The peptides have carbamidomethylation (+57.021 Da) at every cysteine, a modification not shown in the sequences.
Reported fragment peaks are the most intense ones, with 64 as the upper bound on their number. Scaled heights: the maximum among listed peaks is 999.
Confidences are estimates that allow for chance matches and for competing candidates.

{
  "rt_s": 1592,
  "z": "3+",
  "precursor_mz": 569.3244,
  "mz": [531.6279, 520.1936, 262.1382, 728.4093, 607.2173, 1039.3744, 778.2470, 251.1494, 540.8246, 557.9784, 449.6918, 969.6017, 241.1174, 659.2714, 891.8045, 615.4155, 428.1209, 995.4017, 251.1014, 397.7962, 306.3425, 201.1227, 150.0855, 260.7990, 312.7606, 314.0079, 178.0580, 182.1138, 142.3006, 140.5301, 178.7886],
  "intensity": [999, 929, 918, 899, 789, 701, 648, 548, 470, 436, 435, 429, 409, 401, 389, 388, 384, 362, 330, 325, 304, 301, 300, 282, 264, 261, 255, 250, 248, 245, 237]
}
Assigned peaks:
615.42	y5
969.60	y8
728.41	y13 2+
531.63	y14 3+
251.15	b2
540.82	y9-NH3 2+
Assignment: LHGSVDQPEKIILTR
Confidence: tentative
Close rivals: n/a

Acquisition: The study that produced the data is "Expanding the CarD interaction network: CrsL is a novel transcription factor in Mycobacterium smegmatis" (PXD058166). Derived from Mycolicibacterium smegmatis. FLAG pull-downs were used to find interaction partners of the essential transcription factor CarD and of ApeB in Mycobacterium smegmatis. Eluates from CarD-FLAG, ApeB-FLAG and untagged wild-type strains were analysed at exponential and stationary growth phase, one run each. Digestion protease: trypsin. The fragmentation method was HCD, and the measurements were made on Orbitrap Fusion Lumos.